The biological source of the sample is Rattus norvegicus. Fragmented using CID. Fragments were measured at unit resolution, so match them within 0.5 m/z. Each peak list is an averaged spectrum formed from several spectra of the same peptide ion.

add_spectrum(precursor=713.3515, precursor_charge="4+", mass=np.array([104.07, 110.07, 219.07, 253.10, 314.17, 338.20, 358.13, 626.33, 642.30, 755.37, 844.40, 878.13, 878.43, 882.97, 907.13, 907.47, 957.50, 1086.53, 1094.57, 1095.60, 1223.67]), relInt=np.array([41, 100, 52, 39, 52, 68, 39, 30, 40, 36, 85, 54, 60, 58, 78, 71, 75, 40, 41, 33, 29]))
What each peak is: y2 at 338.20; y8 at 1094.57; y9 at 1223.67; y14++ at 882.97; y21+++ at 878.43; y22+++ at 907.13; b2 at 219.07; b9 at 1086.53; b3-H2O at 314.17; y6 or b7 at 844.40; y7 or b8 at 957.50; imm. M at 104.07; imm. H at 110.07; y8 isotope at 1095.60
Likeliest peptide: MSLLFDHLEPMELAEHLTYLEYR (probable, 90%)
Mods: none | Share of listed intensity explained: 72% | Bonds covered: 6 of 22 | From protein: RAS guanyl-releasing protein 2 (Rasgrp2, P0C643) | Protein positions: 146-168 | Species: Rattus norvegicus | Order not shown by the fragments: L3-E9, P10-A14, H16-E21, Y22-R23